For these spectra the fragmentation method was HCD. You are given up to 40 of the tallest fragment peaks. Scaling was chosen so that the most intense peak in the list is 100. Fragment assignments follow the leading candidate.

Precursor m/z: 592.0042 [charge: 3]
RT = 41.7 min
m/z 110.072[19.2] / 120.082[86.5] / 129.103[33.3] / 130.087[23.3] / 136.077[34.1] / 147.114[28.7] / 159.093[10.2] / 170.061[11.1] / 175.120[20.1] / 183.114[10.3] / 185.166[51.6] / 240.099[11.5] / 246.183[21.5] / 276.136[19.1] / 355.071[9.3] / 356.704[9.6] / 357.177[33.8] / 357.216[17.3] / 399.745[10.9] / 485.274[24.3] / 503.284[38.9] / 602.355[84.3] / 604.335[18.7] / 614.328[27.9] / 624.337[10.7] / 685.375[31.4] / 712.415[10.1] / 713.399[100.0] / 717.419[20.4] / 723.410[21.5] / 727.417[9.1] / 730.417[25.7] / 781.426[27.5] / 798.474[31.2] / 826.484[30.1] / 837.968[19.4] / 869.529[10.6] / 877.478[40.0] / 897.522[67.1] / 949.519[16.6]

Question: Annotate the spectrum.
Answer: imm F = 120.08; y1-H2O = 129.10; y1-NH3 = 130.09; y1 = 147.11; y2 = 246.18; int. FQ = 276.14; y6-H2O(2+) = 356.70; int. QVE = 357.18; y3-NH3 = 357.22; y4-H2O = 485.27; y4 = 503.28; y5 = 602.36; b6 = 713.40; y6 = 730.42; b7 = 826.48; a8 = 869.53; y7 = 877.48; b8 = 897.52

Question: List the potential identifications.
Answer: ARVKEQ[+0.9840]LAFQVEQVK
Assignment confidence: very strong, 99%
Also possible: none

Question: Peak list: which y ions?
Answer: y1, y2, y4, y5, y6 and y7.

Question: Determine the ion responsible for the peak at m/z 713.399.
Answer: m/z 713.399 is identified as b6, representing the first 6 residues (ARVKEQ), charge 1+.

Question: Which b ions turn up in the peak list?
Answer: b6, b7 and b8.

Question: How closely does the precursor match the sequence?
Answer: The mass error is +6.9 ppm, as the calculated m/z is 592.0001.